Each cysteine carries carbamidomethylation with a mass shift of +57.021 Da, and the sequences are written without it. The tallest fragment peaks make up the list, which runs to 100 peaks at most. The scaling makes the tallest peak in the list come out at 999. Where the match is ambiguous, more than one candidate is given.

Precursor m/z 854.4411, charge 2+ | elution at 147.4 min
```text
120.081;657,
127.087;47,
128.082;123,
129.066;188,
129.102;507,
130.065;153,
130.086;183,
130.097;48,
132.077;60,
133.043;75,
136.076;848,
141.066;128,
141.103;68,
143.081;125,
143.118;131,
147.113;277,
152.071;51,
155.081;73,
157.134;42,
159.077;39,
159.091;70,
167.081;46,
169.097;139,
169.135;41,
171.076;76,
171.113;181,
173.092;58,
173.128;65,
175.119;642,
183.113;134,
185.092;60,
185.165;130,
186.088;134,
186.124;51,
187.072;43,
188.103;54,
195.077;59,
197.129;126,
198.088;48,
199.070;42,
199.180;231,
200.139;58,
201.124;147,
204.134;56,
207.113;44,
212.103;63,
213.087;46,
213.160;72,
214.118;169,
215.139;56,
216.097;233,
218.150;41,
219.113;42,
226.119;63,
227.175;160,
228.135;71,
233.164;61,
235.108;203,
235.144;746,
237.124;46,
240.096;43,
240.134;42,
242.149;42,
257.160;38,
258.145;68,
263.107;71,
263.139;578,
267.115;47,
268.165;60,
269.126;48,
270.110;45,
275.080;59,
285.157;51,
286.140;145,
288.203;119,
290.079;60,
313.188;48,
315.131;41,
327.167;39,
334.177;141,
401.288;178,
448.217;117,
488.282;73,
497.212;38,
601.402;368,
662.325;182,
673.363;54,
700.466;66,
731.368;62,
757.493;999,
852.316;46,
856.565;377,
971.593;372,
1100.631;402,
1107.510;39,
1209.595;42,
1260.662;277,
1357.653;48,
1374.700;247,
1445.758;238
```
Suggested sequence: VYANCEDVGVSILIR - 99%
PTMs: only the fixed ones
Molecular formula: C74H122N20O24S
Precursor mass error: +0.9 ppm
Intensity explained: 55%
Bonds covered: 12 of 14
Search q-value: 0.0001
Identified fragments: y1+ (175.119), y2+ (288.203), y3+ (401.288), y5+ (601.402), y6+ (700.466), y7+ (757.493), y8+ (856.565), y9+ (971.593), y10+ (1100.631), y11+ (1260.662), y12+ (1374.700), y13+ (1445.758), b2+ (263.139), b3+ (334.177), b4+ (448.217), b7+ (852.316), a2+ (235.144), internal SI-CO (173.128), internal SI-H2O (183.113), internal AN (186.088), internal IL-CO (199.180), internal SI (201.124), internal YA-CO (207.113), internal IL (227.175), internal YA (235.108), internal NC (275.080), internal CE (290.079), imm. C(cam) (133.043), imm. Y (136.076)

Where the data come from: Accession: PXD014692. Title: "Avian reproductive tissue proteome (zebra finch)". The sample derives from Taeniopygia guttata. Gonads dounced in RIPA buffer, 150 µg protein run on NuPAGE gel, 4 molecular-weight fractions per sample, in-gel trypsin digestion, StageTip desalting; EASY-nLC 1200 C18 215-min gradient, Q Exactive HF Top20 DDA, MaxQuant LFQ. Experimental condition: run type: fraction series; extract: RIPA buffer protein extract, SDS-PAGE in-gel tryptic digest. The digest was prepared with trypsin. Fragmentation was carried out by HCD.